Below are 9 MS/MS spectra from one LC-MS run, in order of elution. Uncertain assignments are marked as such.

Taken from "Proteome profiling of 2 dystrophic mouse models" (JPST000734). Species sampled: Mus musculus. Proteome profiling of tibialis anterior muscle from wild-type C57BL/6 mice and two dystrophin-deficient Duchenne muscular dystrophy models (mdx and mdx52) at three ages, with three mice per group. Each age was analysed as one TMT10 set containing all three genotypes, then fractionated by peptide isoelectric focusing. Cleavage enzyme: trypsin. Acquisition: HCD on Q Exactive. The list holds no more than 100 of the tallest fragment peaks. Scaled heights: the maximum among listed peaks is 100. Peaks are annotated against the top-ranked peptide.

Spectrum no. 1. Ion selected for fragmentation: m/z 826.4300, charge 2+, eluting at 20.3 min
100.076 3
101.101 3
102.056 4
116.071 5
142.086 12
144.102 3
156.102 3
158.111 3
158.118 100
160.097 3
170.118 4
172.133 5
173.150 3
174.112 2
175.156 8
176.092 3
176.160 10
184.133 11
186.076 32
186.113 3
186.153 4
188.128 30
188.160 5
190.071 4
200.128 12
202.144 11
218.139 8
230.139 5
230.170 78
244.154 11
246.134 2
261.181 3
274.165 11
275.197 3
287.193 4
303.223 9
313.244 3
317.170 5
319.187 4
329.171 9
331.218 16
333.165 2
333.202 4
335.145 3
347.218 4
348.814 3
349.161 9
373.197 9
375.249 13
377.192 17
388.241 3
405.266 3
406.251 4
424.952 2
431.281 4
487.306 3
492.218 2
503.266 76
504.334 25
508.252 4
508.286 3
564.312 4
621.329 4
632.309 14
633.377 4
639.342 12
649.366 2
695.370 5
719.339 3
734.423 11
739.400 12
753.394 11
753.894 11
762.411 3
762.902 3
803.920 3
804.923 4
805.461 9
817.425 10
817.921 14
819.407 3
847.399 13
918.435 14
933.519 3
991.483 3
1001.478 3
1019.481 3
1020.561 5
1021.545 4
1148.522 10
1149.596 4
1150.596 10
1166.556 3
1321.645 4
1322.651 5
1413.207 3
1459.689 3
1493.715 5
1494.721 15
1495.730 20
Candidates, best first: not identified

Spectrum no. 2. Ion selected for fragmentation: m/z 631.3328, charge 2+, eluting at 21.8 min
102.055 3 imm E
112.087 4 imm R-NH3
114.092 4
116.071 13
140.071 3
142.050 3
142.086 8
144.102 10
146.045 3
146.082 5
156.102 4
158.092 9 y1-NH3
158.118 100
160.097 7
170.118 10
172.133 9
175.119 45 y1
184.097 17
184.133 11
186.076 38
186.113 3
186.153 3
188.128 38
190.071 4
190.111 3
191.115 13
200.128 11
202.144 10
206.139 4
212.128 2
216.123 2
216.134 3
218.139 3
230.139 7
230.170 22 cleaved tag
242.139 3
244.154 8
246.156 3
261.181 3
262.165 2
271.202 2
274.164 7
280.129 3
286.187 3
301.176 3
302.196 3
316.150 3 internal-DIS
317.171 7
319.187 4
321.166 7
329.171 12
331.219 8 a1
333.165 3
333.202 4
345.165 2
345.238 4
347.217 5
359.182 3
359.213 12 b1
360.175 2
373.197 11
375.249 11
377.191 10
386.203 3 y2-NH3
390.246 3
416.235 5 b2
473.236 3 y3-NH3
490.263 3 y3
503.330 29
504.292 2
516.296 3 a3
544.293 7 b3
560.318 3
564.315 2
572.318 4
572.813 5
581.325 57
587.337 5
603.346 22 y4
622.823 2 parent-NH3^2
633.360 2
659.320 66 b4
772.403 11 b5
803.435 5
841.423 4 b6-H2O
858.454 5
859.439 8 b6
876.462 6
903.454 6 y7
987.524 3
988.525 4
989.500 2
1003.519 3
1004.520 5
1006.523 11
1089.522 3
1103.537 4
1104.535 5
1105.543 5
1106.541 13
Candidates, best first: {"(+229.16)-EGQDISK(+100.02)R": 0.90}
Chemical formula: C49[13C]4H89N14[15N]O20

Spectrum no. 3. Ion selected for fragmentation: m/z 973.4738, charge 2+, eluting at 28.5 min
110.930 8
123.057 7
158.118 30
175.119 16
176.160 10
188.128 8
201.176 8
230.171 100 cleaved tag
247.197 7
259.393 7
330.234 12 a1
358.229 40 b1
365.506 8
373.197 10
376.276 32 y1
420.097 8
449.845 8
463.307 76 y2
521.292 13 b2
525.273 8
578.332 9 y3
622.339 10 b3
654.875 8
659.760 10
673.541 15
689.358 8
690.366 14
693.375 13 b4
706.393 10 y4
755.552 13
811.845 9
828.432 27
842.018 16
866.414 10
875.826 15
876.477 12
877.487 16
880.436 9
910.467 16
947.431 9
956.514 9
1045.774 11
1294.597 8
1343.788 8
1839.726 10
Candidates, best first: {"(+229.16)-QYTAADC(+57.02)AEQDSK(+229.16) selected as M+1": 0.99}
Chemical formula: C75[13C]8H131N19[15N]2O30S

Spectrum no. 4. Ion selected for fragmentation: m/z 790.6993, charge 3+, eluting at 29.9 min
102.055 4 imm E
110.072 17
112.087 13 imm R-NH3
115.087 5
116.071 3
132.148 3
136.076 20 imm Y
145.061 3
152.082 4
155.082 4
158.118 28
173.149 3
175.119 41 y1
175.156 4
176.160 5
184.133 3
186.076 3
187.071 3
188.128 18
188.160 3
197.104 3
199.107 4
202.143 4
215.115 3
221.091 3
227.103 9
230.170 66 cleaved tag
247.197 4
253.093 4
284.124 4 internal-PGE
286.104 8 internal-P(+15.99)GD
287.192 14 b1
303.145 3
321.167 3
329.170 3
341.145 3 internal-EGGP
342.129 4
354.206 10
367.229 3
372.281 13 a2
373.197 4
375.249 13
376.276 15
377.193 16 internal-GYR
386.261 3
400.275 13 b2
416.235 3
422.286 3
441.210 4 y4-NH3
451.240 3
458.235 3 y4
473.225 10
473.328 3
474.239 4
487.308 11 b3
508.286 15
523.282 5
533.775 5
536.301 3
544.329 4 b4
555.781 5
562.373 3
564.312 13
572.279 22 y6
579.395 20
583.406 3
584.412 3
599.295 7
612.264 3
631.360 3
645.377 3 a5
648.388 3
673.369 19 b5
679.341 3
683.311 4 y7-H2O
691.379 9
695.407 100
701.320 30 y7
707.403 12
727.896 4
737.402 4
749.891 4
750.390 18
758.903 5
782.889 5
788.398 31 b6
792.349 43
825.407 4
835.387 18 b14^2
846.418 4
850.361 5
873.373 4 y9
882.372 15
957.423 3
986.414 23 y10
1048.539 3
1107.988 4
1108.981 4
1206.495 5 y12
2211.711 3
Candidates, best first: {"(+229.16)-GISGEDGYRGYP(+15.99)GDEGGPGER": 0.90}
Chemical formula: C96[13C]4H149N28[15N]O38

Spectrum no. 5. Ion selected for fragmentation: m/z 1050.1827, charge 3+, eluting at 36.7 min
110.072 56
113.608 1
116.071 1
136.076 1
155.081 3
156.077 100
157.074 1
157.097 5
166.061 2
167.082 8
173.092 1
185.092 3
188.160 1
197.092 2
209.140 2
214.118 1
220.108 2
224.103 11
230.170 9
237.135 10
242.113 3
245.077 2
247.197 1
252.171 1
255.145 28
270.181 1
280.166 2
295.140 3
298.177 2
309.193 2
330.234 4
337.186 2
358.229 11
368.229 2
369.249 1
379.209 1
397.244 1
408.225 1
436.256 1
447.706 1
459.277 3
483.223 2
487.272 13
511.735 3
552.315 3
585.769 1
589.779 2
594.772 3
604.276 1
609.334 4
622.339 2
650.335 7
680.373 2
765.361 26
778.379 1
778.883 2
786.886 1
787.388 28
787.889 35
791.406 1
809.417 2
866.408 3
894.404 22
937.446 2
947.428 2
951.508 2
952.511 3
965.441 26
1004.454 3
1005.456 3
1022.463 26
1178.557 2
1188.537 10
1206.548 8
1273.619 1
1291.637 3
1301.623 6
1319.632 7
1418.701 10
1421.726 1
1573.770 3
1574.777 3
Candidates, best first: none found

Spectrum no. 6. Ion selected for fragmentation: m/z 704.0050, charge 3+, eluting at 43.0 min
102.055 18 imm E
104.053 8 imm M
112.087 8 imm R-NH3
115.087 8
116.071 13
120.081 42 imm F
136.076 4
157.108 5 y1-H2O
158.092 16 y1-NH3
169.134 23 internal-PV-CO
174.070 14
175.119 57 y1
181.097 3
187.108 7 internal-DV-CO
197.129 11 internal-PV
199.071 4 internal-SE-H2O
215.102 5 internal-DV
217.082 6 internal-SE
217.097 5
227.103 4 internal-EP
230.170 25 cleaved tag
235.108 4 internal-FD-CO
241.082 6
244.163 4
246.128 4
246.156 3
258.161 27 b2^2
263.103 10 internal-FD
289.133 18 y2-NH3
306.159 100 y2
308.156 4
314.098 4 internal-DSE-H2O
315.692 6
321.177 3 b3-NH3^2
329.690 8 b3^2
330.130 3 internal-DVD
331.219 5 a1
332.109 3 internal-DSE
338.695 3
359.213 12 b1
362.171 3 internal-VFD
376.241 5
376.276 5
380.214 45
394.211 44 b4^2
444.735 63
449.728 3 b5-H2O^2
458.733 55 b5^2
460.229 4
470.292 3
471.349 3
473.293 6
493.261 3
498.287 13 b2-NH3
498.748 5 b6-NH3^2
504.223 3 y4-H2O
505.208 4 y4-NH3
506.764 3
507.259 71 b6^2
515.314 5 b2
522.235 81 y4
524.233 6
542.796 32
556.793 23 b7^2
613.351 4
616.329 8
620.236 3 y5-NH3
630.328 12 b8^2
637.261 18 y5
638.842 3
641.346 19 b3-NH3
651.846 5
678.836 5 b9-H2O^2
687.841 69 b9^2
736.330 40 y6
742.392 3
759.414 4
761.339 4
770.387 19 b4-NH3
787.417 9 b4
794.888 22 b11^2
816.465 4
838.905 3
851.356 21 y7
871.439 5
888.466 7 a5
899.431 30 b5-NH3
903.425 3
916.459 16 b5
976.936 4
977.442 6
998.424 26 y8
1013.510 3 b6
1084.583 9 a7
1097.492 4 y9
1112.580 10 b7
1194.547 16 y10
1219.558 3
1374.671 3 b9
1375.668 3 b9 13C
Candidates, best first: {"(+229.16)-ERE(+14.02)EEPVFDVDSEMR": 0.90}
Chemical formula: C86[13C]4H141N22[15N]O33S

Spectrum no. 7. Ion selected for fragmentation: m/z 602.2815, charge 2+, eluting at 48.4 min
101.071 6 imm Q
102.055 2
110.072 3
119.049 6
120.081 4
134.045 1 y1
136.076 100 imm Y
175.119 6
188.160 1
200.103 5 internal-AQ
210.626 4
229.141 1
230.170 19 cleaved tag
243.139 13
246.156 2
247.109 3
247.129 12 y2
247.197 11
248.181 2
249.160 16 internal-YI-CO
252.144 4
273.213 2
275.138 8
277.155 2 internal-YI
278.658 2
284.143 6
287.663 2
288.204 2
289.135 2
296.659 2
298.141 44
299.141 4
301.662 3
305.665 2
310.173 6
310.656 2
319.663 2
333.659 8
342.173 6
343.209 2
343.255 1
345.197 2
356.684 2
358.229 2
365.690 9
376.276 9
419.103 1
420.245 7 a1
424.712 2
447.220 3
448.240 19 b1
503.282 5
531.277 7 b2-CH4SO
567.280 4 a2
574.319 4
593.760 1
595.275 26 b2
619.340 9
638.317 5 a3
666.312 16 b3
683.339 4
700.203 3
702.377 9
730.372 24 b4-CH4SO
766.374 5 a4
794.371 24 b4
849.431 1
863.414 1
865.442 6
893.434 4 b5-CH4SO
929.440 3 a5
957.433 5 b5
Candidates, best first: {"(+229.16)-W(+31.99)M(+15.99)AQYID": 0.90}
Chemical formula: C51[13C]4H79N10[15N]O17S

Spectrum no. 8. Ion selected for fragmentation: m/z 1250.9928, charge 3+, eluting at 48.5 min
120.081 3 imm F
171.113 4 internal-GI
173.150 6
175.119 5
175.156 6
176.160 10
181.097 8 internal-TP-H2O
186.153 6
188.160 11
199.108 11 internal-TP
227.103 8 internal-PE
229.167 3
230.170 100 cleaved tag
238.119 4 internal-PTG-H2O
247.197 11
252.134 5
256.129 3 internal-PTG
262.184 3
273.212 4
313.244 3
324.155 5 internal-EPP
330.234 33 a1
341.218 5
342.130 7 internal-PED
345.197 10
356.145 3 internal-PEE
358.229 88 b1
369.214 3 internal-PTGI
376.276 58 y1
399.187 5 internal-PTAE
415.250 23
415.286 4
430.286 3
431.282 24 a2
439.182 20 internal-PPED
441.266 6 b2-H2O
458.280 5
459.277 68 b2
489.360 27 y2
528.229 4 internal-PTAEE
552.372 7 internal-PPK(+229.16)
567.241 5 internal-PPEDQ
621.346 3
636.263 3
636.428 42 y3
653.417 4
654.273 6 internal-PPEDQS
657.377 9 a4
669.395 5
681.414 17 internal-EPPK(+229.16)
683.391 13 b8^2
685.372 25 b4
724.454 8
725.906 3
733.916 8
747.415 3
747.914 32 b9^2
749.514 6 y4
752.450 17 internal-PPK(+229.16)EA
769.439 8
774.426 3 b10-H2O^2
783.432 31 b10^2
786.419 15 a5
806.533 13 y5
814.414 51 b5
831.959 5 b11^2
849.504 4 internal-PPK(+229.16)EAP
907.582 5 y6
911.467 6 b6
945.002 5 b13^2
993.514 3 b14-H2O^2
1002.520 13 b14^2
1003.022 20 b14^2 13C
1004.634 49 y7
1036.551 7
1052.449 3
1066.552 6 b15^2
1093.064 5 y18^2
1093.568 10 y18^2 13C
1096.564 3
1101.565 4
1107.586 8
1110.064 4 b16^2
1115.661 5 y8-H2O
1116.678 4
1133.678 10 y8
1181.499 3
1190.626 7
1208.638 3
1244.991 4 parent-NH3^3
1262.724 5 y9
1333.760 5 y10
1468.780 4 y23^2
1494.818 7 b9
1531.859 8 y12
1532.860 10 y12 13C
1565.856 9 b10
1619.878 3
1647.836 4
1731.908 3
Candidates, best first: {"(+229.16)-QTPEEPPK(+229.16)EAPPEDQSPTAEEPTGIFLK(+229.16) selected as M+1": 0.90}
Chemical formula: C159[13C]12H268N35[15N]3O55

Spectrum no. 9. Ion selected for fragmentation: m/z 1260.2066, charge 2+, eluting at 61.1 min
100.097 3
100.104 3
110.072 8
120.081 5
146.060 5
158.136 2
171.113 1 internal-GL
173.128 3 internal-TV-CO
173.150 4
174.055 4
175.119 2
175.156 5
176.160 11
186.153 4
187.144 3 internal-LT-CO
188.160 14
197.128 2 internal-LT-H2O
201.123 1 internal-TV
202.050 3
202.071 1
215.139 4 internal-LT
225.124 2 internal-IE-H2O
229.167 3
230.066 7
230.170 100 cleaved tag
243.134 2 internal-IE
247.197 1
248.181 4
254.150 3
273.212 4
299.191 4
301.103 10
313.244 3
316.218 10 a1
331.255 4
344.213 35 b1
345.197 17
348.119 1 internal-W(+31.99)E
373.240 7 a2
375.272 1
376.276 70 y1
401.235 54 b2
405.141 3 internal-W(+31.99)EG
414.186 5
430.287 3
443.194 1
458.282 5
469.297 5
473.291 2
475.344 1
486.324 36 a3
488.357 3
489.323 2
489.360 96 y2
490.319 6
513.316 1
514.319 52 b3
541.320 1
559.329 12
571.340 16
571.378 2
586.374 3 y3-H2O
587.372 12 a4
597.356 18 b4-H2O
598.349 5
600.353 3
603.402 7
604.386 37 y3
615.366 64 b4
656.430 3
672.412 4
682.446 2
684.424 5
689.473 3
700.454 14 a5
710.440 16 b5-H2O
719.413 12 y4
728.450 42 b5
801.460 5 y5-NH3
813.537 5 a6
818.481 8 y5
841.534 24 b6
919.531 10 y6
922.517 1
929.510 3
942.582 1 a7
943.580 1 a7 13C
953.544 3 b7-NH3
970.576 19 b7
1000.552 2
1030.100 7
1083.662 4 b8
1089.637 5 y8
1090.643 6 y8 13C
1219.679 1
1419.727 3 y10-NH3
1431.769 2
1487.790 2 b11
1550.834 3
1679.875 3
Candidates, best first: {"(+229.16)-NGLTLIELW(+31.99)EGLTVDDIK(+229.16)": 0.85}
Chemical formula: C108[13C]8H189N23[15N]2O36